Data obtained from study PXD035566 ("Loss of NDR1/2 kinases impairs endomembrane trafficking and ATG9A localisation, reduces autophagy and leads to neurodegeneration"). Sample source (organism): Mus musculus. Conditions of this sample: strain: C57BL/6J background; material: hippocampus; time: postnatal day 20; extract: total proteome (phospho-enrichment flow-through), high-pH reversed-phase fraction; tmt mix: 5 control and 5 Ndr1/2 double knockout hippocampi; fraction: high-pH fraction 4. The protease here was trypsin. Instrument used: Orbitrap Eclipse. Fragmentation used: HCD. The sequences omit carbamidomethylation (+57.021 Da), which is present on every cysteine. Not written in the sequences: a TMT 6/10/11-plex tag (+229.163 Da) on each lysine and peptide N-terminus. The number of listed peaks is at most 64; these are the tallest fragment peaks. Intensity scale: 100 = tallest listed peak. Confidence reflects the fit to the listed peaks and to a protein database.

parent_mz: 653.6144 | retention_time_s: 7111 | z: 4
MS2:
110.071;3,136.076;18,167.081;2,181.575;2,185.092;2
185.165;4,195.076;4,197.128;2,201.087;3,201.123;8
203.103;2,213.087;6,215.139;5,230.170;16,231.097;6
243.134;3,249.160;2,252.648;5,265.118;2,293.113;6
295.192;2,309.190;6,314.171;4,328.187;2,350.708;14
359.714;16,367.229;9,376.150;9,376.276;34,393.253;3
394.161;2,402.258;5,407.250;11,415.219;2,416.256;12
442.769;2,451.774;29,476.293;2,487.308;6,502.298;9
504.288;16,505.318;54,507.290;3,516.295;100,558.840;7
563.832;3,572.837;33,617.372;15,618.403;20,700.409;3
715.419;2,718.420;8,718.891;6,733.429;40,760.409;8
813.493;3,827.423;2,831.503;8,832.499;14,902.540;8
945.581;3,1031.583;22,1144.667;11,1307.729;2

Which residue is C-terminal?
K = lysine.

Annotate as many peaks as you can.
y1 +K (376.276), y2 +E (505.318), y3 +I (618.403), y4 +D (733.429), y5 +V (832.499), y6 +L (945.581), b1 +H (367.229), b2 +H (504.288), b2^2+ (252.648), b3 +I (617.372), b3^2+ (309.190), b4 +T (718.420), b4^2+ (359.714), b5 +I (831.503), b5^2+ (416.256), b6 +A (902.540), b6^2+ (451.774), b7 +E (1031.583), b7^2+ (516.295), b8 +I (1144.667), b8^2+ (572.837), b9 +Y (1307.729), b10^2+ +E (718.891), y2-18 (487.308), y4-18 (715.419), b4-18 (700.409), b4-18^2+ (350.708), b5-18 (813.493), b5-18^2+ (407.250), b6-18^2+ (442.769), b7-18^2+ (507.290), b8-18^2+ (563.832), b11-18^2+ (760.409), a2 (476.293), int(IT-18) (197.128), int(AE) (201.087), int(ET-28) (203.103), int(ET-18) (213.087), int(IT) (215.139), int(ET) (231.097), int(EI) (243.134), int(YE-28) (265.118), int(YE) (293.113), int(IAE) (314.171), int(LVD) (328.187), int(YET-18) (376.150), int(YET) (394.161), int(TIAE) (415.219), H immonium (110.071), Y immonium (136.076), cleaved tag (230.170)

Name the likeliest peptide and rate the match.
{"HHITIAEIYETELVDIEK": "99%"}

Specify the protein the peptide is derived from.
Beta-soluble NSF attachment protein (Napb, P28663), residues 123 to 140.